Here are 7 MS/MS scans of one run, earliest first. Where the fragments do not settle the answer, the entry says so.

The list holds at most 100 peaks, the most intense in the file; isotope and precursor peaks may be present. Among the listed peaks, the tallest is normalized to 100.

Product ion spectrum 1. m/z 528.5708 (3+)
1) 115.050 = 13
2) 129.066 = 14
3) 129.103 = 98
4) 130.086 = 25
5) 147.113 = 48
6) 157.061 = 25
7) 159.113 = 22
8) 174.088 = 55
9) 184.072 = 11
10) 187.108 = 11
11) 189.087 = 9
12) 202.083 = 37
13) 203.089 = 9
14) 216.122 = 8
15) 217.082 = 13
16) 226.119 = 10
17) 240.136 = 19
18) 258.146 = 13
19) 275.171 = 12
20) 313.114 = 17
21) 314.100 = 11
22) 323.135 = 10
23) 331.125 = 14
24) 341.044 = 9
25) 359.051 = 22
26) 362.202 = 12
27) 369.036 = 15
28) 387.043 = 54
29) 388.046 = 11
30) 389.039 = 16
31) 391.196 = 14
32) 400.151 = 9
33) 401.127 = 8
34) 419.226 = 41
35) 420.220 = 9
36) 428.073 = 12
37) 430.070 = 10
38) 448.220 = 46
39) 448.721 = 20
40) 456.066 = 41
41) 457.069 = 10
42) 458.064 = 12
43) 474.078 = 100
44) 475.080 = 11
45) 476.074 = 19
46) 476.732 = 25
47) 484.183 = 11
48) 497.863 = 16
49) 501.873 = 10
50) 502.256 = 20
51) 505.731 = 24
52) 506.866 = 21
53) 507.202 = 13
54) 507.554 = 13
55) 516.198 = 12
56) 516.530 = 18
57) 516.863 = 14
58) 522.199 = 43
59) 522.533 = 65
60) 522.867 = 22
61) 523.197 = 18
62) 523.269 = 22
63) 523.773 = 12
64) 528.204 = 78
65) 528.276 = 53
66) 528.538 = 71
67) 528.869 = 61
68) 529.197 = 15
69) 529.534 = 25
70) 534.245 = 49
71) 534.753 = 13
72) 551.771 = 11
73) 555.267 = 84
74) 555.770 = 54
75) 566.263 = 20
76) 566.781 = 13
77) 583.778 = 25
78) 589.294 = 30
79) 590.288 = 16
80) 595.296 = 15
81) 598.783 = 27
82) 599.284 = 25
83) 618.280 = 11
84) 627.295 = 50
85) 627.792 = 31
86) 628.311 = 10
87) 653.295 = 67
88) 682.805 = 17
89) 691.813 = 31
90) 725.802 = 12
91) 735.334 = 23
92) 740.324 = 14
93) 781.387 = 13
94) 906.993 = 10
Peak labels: 129.103 [y1-H2O+], 653.295 [y6+], 174.088 [a2+], 627.295 [y11++], 534.245 [y9++], 147.113 [y1+], 448.220 [y8++], 419.226 [y4+], 202.083 [b2+], 691.813 [y12++], 627.792 [y11++ 13C], 589.294 [y6-CH4SO+], 130.086 [y1-NH3+], 583.778 [y10++], 735.334 [y13++], 448.721 [y8++ 13C], 566.263 [y5+], 682.805 [y12-H2O++], 313.114 [b3-H2O+], 595.296 [y11-CH4SO++], 331.125 [b3+], 391.196 [y7++], 258.146 [y2-NH3+], 781.387 [y7+], 275.171 [y2+], 362.202 [y3+], 314.100 [b3-NH3+], 618.280 [y11-H2O++], 184.072 [b2-H2O+], 203.089 [b2+ 13C], 400.151 [b4-H2O+], 401.127 [b4-NH3+]
ID: NSESVD[+57.0215]NKSM[+15.9949]GSQK
Confidence: leaning
Lower-ranked matches: none

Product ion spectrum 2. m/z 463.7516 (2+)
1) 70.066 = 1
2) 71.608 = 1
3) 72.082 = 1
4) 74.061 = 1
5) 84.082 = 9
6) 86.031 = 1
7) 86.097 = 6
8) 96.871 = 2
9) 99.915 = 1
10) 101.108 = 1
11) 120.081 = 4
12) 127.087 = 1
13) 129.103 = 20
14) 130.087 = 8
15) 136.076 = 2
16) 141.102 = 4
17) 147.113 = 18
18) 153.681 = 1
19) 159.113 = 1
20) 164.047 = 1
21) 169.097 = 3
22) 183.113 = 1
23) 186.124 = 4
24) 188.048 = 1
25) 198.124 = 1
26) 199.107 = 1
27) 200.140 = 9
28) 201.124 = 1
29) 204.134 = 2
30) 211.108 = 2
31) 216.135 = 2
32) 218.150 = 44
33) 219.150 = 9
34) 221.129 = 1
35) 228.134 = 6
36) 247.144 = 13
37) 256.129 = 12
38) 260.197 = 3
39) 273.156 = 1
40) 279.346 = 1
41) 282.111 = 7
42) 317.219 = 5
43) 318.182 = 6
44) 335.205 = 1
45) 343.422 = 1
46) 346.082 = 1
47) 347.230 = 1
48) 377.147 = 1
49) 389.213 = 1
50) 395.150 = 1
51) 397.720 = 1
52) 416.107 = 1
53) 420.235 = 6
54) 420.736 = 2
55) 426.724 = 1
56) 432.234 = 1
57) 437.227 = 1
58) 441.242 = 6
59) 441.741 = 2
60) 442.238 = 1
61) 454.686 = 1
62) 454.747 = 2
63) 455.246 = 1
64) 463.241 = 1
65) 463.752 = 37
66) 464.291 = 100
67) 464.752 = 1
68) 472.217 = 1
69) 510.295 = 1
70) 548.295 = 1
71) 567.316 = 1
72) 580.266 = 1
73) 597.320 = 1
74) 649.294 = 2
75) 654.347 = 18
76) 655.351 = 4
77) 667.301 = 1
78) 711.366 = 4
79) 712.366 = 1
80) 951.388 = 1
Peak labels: -
ID: no confident match

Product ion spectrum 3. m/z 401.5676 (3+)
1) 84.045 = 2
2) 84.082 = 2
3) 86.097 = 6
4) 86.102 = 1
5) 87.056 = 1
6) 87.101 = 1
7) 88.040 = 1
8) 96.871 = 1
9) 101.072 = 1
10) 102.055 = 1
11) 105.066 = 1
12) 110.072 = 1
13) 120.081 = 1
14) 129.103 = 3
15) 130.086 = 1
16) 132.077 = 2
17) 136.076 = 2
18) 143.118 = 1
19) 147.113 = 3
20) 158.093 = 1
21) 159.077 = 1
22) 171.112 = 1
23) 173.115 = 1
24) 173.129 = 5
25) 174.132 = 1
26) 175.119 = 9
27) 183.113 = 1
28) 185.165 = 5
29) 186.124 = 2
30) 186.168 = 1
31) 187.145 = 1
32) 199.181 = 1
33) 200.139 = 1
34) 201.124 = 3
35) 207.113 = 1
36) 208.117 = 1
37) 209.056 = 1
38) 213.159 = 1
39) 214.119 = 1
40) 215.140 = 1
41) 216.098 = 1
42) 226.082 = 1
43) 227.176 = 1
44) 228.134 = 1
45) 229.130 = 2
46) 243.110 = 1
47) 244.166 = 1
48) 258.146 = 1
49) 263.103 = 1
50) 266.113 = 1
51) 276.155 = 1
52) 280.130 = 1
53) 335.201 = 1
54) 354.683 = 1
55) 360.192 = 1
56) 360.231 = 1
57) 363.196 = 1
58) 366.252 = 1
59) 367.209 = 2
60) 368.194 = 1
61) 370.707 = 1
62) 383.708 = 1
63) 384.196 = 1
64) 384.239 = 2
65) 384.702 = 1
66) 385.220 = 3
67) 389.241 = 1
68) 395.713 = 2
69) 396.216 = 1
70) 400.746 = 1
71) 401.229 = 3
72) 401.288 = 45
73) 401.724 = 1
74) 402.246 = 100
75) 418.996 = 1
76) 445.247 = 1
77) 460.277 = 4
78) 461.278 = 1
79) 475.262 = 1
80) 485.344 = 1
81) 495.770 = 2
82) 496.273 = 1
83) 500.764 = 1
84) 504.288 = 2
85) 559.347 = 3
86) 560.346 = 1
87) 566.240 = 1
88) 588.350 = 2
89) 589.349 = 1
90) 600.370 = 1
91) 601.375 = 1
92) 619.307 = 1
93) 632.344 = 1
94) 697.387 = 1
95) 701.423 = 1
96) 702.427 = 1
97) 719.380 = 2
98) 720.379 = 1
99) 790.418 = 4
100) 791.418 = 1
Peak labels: 175.119 [y1+], 86.097 [immonium L/I], 185.165 [a2+], 790.418 [y7+], 395.713 [y7++], 504.288 [y4+], 495.770 [y9++], 84.045 [immonium Q-NH3], 719.380 [y6+], 158.093 [y1-NH3+], 101.072 [immonium Q], 213.159 [b2+], 791.418 [y7+ 13C], 632.344 [y5+], 445.247 [y8++], 258.146 [internal VAS], 720.379 [y6+ 13C], 186.168 [a2+ 13C], 360.192 [y6++], 360.231 [y2+], 87.101 [immonium L/I 13C], 496.273 [y9++ 13C], 396.216 [y7++ 13C]
ID: VLTVASQSGK[+57.0215]R
Confidence: fairly confident
Lower-ranked matches: none
Molecular formula: C50H91N17O17
Mass error: +2.6 ppm
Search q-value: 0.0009

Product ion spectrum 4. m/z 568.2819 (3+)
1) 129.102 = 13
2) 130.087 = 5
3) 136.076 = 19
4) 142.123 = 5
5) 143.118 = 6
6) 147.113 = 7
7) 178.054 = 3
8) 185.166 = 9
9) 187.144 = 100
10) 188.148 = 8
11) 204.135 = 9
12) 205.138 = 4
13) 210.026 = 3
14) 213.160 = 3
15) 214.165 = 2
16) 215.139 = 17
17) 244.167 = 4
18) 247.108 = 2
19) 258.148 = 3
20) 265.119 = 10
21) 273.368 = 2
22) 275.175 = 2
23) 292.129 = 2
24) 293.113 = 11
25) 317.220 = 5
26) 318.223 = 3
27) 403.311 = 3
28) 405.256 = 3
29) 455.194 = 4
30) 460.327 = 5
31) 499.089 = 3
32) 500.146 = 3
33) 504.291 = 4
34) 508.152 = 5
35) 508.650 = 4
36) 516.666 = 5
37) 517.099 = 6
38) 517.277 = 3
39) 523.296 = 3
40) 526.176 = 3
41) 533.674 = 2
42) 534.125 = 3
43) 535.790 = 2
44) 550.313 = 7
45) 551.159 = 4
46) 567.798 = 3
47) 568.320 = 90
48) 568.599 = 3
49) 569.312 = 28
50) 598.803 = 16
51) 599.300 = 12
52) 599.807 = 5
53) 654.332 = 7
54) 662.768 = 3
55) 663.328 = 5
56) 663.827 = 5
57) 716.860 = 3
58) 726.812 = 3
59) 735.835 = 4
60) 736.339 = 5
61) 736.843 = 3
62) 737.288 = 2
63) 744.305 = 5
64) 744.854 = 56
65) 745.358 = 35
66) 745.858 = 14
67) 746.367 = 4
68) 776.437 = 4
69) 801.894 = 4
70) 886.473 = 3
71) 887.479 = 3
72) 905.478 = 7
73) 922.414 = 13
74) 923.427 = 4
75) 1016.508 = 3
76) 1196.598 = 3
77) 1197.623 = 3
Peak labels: 187.144 [a2+], 744.854 [y11++], 745.358 [y11++ 13C], 136.076 [immonium Y], 215.139 [b2+], 598.803 [y9++], 745.858 [y11++ 13C2], 129.102 [y1-H2O+], 599.300 [y9++ 13C], 293.113 [internal YE], 265.119 [internal YE-CO], 188.148 [a2+ 13C], 654.332 [y10-H2O++], 905.478 [y7+], 147.113 [y1+], 663.827 [y10++ 13C], 130.087 [y1-NH3+], 663.328 [y10++], 460.327 [y3+], 736.339 [y11-NH3++], 599.807 [y9++ 13C2], 776.437 [y6+], 746.367 [y11++ 13C3], 735.835 [y11-H2O++], 736.843 [y11-NH3++ 13C], 887.479 [y7-H2O+], 1196.598 [y9+], 517.277 [y8++], 1016.508 [y8-NH3+], 292.129 [internal YQ]
ID: TIYEYQESNDK[+57.0215]KK
Confidence: doubtful
Lower-ranked matches: TIYEYQESNDKK[+57.0215]K [doubtful]
The peaks do not settle the modification site.

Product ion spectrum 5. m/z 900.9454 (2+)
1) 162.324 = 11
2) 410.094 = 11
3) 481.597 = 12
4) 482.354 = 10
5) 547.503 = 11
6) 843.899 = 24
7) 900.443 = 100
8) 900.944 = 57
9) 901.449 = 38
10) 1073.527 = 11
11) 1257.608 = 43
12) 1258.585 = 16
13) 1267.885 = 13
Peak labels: 900.443 [precursor++], 900.944 [precursor++ 13C], 1257.608 [y13+], 901.449 [precursor++ 13C2], 843.899 [y18++], 1073.527 [y11+]
ID: LPASSSPSPSPTSSASPSR at M+1
Confidence: tentative
Lower-ranked matches: none

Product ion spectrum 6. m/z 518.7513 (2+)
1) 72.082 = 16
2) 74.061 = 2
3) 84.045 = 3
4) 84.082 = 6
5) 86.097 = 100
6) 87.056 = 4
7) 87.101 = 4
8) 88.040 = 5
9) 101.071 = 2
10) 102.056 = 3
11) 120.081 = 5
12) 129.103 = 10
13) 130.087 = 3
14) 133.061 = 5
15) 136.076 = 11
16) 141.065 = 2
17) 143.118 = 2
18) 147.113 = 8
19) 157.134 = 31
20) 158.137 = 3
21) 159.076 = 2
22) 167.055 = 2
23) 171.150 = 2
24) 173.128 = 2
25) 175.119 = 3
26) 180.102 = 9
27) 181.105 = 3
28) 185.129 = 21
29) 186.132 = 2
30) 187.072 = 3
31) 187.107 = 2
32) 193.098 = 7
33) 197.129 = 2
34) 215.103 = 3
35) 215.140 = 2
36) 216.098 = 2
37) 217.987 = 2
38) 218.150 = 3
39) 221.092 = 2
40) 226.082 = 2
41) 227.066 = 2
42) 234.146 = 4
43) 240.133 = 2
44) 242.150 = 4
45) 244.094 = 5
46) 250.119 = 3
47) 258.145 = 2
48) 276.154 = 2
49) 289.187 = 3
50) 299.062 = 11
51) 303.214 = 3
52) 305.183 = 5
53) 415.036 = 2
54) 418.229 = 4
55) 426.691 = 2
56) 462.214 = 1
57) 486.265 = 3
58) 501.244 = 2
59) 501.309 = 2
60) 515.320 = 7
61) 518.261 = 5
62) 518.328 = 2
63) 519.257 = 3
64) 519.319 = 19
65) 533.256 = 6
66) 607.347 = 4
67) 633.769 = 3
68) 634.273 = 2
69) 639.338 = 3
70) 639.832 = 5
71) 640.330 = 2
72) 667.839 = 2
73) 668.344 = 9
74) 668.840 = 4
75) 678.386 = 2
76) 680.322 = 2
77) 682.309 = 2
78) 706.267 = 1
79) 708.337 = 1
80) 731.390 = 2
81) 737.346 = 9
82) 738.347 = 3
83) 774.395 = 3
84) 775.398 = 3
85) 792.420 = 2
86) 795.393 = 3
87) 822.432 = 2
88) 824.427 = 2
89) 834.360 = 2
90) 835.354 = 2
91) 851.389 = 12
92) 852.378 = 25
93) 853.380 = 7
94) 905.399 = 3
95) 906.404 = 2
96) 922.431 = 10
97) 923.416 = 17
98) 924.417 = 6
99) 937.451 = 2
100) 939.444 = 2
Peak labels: 86.097 [immonium L/I], 157.134 [a2+], 852.378 [y8+], 185.129 [b2+], 923.416 [y9+], 129.103 [y1-H2O+], 737.346 [y7+], 147.113 [y1+], 853.380 [y8+ 13C], 84.082 [immonium K-NH3], 533.256 [y5+], 924.417 [y9+ 13C], 120.081 [immonium F], 244.094 [internal AN[+0.9840]G], 88.040 [immonium D], 87.101 [immonium L/I 13C], 418.229 [y4+], 84.045 [immonium E-H2O], 905.399 [y9-H2O+], 738.347 [y7+ 13C], 218.150 [y2+], 102.056 [immonium E], 187.072 [internal AN[+0.9840]], 130.087 [y1-NH3+], 289.187 [y3+], 158.137 [a2+ 13C], 834.360 [y8-H2O+], 680.322 [y6+], 426.691 [y8++], 186.132 [b2+ 13C], 906.404 [y9-H2O+ 13C], 159.076 [internal AN[+0.9840]-CO], 462.214 [y9++]
ID: IAN[+0.9840]GFDEAAK
Confidence: confident
Lower-ranked matches: none
Molecular formula: C45H69N11O17
Mass error: +0.7 ppm
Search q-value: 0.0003

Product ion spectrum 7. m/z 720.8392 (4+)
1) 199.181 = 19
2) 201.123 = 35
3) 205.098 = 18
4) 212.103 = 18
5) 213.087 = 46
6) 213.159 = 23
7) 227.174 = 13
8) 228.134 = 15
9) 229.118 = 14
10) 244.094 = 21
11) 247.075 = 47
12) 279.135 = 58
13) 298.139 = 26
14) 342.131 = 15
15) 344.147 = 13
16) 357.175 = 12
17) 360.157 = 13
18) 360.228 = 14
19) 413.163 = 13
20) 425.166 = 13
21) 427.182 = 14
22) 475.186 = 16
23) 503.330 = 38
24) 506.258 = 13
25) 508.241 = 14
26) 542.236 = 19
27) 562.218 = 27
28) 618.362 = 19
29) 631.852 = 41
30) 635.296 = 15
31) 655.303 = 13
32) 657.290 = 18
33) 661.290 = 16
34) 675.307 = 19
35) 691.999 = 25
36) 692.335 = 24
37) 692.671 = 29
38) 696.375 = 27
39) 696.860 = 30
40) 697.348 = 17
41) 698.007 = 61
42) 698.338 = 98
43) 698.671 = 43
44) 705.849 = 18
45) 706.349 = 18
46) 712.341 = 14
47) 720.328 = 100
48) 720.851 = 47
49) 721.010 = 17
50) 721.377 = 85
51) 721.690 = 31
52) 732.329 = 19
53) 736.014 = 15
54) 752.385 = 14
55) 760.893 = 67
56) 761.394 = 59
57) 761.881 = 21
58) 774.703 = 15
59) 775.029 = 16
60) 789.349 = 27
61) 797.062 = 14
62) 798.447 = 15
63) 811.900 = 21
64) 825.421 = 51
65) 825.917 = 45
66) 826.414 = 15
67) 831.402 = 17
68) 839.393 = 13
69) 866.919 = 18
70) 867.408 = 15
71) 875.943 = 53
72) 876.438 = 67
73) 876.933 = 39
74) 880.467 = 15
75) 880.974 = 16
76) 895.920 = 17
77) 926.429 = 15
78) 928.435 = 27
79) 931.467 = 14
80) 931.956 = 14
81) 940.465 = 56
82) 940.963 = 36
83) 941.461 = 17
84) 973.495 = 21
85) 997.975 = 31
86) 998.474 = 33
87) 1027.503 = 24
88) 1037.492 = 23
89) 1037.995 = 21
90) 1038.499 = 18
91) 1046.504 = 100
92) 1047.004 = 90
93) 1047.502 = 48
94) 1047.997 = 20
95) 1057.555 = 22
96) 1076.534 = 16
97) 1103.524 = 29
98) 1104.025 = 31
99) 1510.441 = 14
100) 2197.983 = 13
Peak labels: 1046.504 [y17++], 698.338 [y17+++ 13C], 1047.004 [y17++ 13C], 760.893 [y12++], 876.438 [y14++ 13C], 698.007 [y17+++], 761.394 [y12++ 13C], 940.465 [y15++], 875.943 [y14++], 825.421 [y13++], 1047.502 [y17++ 13C2], 247.075 [b2+], 213.087 [internal PD], 825.917 [y13++ 13C], 698.671 [y17+++ 13C2], 631.852 [y10++], 876.933 [y14++ 13C2], 503.330 [y4+], 940.963 [y15++ 13C], 201.123 [internal SI], 998.474 [y16++ 13C], 1104.025 [y18++ 13C], 997.975 [y16++], 1103.524 [y18++], 696.375 [y11++], 562.218 [b5+], 789.349 [b7+], 1037.492 [y17-H2O++], 1037.995 [y17-H2O++ 13C], 1047.997 [y17++ 13C3], 618.362 [y5+], 675.307 [b6+], 657.290 [b6-H2O+], 212.103 [internal NP], 1038.499 [y17-H2O++ 13C2], 941.461 [y15++ 13C2], 475.186 [b4+], 342.131 [internal PDE], 736.014 [y18+++], 826.414 [y13++ 13C2], 228.134 [internal IN], 229.118 [internal DL], 931.467 [y15-H2O++], 931.956 [y15-NH3++], 752.385 [y12-NH3++], 360.157 [b3+], 344.147 [internal DLD]
ID: MDLDSINPDETEEEFQNRVN[+0.9840]SIRK
Confidence: fairly confident
Lower-ranked matches: MDLDSINPDETEEEFQN[+0.9840]RVNSIRK [doubtful]
The peaks do not settle the modification site.
Molecular formula: C119H190N34O47S
Mass error: +1.2 ppm
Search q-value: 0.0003

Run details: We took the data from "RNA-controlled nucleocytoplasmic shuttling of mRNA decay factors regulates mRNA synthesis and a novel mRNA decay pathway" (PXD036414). Sampled organism(s): Saccharomyces cerevisiae. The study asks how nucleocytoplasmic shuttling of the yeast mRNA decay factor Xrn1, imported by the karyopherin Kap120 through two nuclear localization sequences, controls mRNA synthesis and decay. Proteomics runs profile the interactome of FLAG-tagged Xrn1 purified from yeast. Experimental condition: treatment: anti-FLAG pull-down (bait Xrn1-FLAG); extract: SDS-PAGE in-gel tryptic digest. Proteins were proteolysed with trypsin. Measured on Q Exactive (HCD).